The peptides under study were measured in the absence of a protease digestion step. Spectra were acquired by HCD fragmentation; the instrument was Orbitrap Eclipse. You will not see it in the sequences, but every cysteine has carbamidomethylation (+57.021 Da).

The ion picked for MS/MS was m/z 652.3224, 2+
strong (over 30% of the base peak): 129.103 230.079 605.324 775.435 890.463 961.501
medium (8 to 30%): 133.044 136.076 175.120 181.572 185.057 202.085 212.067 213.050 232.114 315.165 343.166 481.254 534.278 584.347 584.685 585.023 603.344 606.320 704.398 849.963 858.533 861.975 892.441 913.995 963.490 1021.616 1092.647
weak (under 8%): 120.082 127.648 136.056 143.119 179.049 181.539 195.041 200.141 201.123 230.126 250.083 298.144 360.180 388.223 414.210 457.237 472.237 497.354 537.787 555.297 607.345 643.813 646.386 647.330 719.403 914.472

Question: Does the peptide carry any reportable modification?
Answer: No, none.

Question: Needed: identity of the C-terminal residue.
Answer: That is arginine (R).

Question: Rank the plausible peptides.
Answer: DNIADAVACAKR
Match confidence: 0.99

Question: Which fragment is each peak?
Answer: b(2) (230.079), y(9) (961.501), y(8) (890.463), y(7) (775.435), y(5) (605.324), y(6) (704.398), b(3) (343.166), y(1) (175.120), a(2) (202.085), b(2)-NH3 (213.050), y(4) (534.278), b(2)-H2O (212.067), C(cam) immonium (133.044), a(3) (315.165), y(9)++ (481.254), y(10)++ (537.787), p-NH3++ (643.813), int. AK (200.141), y(7)++ (388.223), b(4) (414.210)

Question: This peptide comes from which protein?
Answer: Lysozyme C (LYZ, P61626), residues 105 to 116.

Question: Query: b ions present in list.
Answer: b2, b3 and b4.